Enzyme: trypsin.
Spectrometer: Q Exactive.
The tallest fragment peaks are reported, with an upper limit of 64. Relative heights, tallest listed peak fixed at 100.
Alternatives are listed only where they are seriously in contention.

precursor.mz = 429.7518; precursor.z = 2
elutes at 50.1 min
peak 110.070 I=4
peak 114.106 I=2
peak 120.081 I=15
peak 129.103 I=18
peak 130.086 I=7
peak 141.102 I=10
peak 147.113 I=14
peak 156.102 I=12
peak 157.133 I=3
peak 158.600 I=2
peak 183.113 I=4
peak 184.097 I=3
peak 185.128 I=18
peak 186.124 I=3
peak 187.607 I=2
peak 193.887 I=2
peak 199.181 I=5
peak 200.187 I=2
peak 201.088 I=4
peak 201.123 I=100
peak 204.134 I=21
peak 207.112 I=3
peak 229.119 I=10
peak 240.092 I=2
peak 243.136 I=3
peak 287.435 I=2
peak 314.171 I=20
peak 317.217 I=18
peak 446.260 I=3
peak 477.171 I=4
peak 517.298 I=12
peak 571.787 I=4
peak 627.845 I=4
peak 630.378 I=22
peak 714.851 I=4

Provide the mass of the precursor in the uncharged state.
First m/z − 1.00728, then × 2: 857.489 Da.

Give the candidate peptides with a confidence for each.
DILAELGK 99%

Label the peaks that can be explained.
ion	m/z
y1-H2O	129.10
y1-NH3	130.09
y1	147.11
internal-LA-CO	157.13
internal-LA	185.13
y2-H2O	186.12
internal-AE	201.09
a2	201.12
y2	204.13
b2	229.12
internal-EL	243.14
internal-LAE	314.17
y3	317.22
y4	446.26
y5	517.30
y6	630.38

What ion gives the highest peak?
The m/z 201.123 peak is a2, meaning the first 2 residues (DI), charge 1+, minus CO.

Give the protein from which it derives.
Coenzyme A biosynthesis bifunctional protein CoaBC (dfp, S5ZQL9, Treponema pedis), residues 303 to 310.

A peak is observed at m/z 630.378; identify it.
Identity of m/z 630.378: y6 - the last 6 residues (LAELGK), charge 1+.